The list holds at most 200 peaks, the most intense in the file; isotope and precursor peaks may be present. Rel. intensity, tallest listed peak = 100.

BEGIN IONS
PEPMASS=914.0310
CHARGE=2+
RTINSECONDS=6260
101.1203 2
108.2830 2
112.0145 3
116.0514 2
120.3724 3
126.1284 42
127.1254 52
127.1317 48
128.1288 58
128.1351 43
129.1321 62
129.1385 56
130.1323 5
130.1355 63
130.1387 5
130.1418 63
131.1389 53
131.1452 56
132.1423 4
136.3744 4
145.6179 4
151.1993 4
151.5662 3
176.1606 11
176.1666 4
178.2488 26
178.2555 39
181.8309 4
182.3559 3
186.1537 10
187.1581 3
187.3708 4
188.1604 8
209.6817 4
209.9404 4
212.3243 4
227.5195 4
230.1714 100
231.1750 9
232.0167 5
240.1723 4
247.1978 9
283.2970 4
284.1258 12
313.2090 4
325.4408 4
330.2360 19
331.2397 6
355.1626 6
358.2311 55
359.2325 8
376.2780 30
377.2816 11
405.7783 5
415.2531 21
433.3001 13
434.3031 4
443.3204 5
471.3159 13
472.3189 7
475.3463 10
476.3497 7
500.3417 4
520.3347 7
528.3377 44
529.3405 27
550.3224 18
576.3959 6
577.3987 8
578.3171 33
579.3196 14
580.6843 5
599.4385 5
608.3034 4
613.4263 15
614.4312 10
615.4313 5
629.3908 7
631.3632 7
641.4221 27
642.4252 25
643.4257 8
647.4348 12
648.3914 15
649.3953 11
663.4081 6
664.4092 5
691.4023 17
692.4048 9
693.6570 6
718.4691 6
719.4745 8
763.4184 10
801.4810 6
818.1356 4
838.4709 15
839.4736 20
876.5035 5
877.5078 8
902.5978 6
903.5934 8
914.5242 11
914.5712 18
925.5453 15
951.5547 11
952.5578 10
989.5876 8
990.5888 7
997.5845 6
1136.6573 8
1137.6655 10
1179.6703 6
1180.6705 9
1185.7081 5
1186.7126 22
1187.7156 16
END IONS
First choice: (+229.16)-QGYIFLLDQSGK(+229.16)
Conf.: confident
Mods: a TMT 6/10/11-plex tag on the N-terminus and a TMT 6/10/11-plex tag on K12
Formula: C79[13C]8H137N17[15N]2O23
Precursor mass error: +7.1 ppm
Protein match: Methyl-accepting chemotaxis sensory transducer with Cache sensor (Dhaf_1328, B8G266)
Position in protein: 197-208
Peaks accounted for:
126.1284: reporter
127.1254: reporter
127.1317: reporter
128.1288: reporter
128.1351: reporter
129.1321: reporter
129.1385: reporter
130.1323: reporter
130.1355: reporter
130.1387: reporter
130.1418: reporter
131.1389: reporter
131.1452: reporter
132.1423: reporter isotope
230.1714: intact tag
231.1750: intact tag isotope
330.2360: a(1)
331.2397: a(1) isotope
358.2311: b(1)
359.2325: b(1) isotope
376.2780: y(1)
377.2816: y(1) isotope
415.2531: b(2)
433.3001: y(2)
434.3031: y(2) isotope
520.3347: y(3)
550.3224: a(3)
578.3171: b(3)
579.3196: b(3) isotope
631.3632: y(4)-NH3
648.3914: y(4)
649.3953: y(4) isotope
663.4081: a(4)
664.4092: a(4) isotope
691.4023: b(4)
692.4048: b(4) isotope
763.4184: y(5)
838.4709: b(5)
876.5035: y(6)
951.5547: b(6)
952.5578: b(6) isotope
989.5876: y(7)
990.5888: y(7) isotope
1136.6573: y(8)
1137.6655: y(8) isotope
1179.6703: b(8)

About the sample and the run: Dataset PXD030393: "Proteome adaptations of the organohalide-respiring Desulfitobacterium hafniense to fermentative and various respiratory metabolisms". Organism of origin: Desulfitobacterium hafniense DCB-2. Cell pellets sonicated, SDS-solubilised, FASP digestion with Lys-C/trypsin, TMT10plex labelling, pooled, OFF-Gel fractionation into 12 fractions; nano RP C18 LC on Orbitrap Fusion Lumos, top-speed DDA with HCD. Experimental condition: strain: DCB-2; material: cells; extract: OFF-Gel peptide fraction; fraction: 07. The protease here was trypsin. The instrument was Orbitrap Fusion Lumos, and the fragmentation method was HCD.